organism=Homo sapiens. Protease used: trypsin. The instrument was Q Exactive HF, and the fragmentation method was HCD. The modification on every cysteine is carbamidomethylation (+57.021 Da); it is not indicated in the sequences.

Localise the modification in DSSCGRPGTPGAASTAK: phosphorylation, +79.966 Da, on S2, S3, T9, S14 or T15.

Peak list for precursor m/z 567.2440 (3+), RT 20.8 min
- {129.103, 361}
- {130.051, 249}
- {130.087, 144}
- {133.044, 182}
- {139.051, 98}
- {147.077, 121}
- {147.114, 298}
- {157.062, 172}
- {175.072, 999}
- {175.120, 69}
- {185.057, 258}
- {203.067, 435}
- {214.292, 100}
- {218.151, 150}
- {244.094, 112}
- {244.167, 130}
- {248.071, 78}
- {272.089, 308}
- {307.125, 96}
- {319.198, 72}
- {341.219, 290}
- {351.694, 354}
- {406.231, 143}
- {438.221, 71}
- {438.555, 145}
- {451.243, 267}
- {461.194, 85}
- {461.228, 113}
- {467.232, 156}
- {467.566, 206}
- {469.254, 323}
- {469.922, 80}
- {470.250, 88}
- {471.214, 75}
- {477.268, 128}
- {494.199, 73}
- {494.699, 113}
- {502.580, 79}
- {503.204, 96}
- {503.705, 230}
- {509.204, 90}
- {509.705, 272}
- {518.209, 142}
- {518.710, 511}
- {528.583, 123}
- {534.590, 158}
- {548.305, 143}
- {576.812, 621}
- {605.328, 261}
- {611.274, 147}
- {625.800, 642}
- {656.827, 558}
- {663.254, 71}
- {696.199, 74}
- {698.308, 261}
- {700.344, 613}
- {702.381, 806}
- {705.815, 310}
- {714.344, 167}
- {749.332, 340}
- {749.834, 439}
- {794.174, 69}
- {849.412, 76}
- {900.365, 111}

The evidence from y8^2 at 351.694, y7 at 605.328 and y8 at 702.381 fits T9 and not S14. The fragment evidence, y13^2 at 625.800, b6 at 663.254 and y14^2 at 705.815, agrees with T9 but not with S3. The ions y8^2 at 351.694, y7 at 605.328 and y8 at 702.381 fit T9 and not T15. T9 bears the modification, and the peptide is DSSCGRPGT(ph)PGAASTAK.

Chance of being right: 0.99
Fragment assignments: 129.10 [y1-H2O]; 130.09 [y1-NH3]; 133.04 [imm. C(cam)]; 147.11 [y1]; 175.07 [a2]; 185.06 [b2-H2O]; 203.07 [b2]; 218.15 [y2]; 248.07 [int(SC)]; 272.09 [b3-H2O]; 319.20 [y3]; 351.69 [y8^2]; 406.23 [y4]; 461.19 [int(SCGR)]; 470.25 [y11-H3PO4^2]; 471.21 [int(CGRP)]; 477.27 [y5]; 534.59 [precursor-H3PO4^3]; 548.31 [y6]; 576.81 [y13-H3PO4^2]; 605.33 [y7]; 625.80 [y13^2]; 656.83 [y14-H3PO4^2]; 663.25 [b6]; 700.34 [y15-H3PO4^2]; 702.38 [y8]; 705.82 [y14^2]; 749.33 [y15^2]; 749.83 [y15^2 iso1]; 900.37 [b9-H3PO4]